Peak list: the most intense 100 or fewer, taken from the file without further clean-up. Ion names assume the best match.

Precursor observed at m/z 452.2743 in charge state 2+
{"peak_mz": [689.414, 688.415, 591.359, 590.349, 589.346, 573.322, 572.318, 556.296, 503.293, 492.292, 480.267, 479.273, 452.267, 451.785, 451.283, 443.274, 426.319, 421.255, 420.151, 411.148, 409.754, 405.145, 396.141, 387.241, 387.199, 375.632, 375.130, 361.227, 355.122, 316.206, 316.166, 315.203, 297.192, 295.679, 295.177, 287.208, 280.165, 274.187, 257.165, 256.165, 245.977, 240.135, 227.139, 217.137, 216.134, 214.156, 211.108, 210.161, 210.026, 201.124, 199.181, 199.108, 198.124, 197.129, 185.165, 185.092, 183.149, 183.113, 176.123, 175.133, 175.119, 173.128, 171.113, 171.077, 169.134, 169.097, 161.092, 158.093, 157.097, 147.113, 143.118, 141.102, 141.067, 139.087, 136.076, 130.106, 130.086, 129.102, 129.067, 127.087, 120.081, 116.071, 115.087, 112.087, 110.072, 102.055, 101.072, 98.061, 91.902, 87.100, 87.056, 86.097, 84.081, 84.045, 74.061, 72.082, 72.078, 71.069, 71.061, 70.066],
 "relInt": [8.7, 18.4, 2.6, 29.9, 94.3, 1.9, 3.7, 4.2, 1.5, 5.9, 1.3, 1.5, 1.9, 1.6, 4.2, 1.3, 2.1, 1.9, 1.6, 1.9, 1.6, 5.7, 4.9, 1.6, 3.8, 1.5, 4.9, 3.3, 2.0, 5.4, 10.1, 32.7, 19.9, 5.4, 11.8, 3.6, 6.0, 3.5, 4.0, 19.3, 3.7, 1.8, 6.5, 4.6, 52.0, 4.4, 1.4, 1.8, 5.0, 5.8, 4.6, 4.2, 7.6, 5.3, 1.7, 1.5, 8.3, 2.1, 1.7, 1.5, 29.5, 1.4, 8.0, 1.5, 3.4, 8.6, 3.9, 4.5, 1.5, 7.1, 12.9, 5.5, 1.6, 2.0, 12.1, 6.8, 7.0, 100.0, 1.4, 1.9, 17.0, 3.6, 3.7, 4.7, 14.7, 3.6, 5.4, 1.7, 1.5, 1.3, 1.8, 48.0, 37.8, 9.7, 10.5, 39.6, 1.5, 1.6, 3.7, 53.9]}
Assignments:
| m/z | ion |
|---|---|
| 70.066 | imm P |
| 71.069 | imm P M+1 |
| 72.082 | imm V |
| 84.081 | imm K-NH3 |
| 112.087 | imm R-NH3 |
| 120.081 | imm F |
| 141.102 | int(PA-CO) |
| 158.093 | y1-NH3 |
| 169.097 | int(PA) |
| 169.134 | int(VP-CO) |
| 175.119 | y1 |
| 176.123 | y1 M+1 |
| 197.129 | int(VP) |
| 198.124 | b2-H2O |
| 199.108 | b2-NH3 |
| 216.134 | b2 |
| 217.137 | b2 M+1 |
| 274.187 | y2 |
| 287.208 | a3 |
| 295.177 | y5²⁺ |
| 295.679 | y5²⁺ M+1 |
| 297.192 | b3-H2O |
| 315.203 | b3 |
| 316.166 | int(PAF) |
| 316.206 | b3 M+1 |
| 421.255 | y3 |
| 443.274 | precursor-H2O²⁺ |
| 492.292 | y4 |
| 572.318 | y5-NH3 |
| 573.322 | y5-NH3 M+1 |
| 589.346 | y5 |
| 590.349 | y5 M+1 |
| 688.415 | y6 |
| 689.414 | y6 M+1 |
Proposed peptide: SKVPAFVR 0.99
Formula: C42H70N12O10 | Theoretical neutral mass: 902.5338 Da | Matched intensity: 57% | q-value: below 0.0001 | Observed mass: 902.534 Da | Stretches of unproven order: S1-K2

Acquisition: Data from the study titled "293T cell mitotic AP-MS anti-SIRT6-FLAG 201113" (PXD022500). The specimen is from Homo sapiens. The sample: strain: HEK293T; material: cells; treatment: paclitaxel (mitotic arrest); time: mitosis; medium: DMEM with 10% fetal bovine serum; extract: anti-FLAG immunoprecipitation, in-gel digest. Digestion protease: trypsin. Recorded with HCD fragmentation (instrument: Q Exactive HF).